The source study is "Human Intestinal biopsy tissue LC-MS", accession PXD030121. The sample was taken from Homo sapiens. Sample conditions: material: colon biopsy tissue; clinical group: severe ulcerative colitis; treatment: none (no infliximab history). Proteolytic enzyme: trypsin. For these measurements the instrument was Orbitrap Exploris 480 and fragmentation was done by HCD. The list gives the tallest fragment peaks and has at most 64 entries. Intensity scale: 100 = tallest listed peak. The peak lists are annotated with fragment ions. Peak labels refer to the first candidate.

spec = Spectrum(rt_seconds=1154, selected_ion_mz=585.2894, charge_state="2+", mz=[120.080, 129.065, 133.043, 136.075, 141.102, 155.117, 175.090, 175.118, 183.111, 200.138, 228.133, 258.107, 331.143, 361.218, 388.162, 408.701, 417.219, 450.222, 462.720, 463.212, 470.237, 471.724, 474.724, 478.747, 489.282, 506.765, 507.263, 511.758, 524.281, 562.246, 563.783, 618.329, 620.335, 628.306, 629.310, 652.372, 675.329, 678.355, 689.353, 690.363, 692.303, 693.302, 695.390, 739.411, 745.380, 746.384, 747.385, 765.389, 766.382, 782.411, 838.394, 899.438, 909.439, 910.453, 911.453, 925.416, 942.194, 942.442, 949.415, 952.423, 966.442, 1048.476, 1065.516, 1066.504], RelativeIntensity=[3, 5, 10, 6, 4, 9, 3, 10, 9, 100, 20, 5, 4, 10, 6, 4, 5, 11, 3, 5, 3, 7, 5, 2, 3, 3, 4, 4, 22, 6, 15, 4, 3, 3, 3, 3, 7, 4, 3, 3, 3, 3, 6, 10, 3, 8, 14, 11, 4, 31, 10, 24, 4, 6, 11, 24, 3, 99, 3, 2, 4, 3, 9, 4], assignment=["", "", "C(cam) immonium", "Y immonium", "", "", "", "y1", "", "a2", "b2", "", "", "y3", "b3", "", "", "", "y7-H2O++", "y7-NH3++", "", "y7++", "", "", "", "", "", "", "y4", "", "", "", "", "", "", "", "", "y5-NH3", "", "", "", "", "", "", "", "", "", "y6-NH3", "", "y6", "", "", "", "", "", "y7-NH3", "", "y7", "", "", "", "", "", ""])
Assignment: NIC(cam)SK(carb)YSVR
Est. probability: 90%
Formula: C48H80N16O16S | Precursor mass error: -1.4 ppm | Matched intensity: 58% | Backbone bonds with an ion: 5 of 8 | Source protein: Thioredoxin domain-containing protein 5 (TXNDC5, Q8NBS9) | Protein's organism: Homo sapiens | Measured neutral mass: 1168.564 Da